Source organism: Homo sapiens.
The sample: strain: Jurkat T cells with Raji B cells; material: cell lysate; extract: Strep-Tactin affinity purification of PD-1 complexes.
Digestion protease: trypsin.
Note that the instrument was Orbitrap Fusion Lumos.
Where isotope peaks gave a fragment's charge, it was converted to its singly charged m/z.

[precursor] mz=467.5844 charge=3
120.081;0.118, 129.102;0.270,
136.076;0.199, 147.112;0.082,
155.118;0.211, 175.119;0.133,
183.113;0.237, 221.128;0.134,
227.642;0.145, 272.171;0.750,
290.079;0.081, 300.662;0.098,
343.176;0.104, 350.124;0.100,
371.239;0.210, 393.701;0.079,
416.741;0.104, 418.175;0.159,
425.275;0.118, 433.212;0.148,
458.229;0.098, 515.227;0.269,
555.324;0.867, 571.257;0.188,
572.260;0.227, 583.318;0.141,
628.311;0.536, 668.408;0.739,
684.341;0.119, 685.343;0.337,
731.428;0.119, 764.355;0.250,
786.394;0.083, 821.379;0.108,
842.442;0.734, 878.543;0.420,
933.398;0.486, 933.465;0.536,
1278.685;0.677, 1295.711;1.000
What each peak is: 175.12: y1 | 272.17: y2 | 371.24: y3 | 418.18: b3 | 515.23: b4 | 628.31: b5 | 227.64: y4-H2O^2+
Interpretation: KC[+57.0215]EPIIM[+57.0215]TVPR (about even)
Precursor neutral mass: 1399.731 Da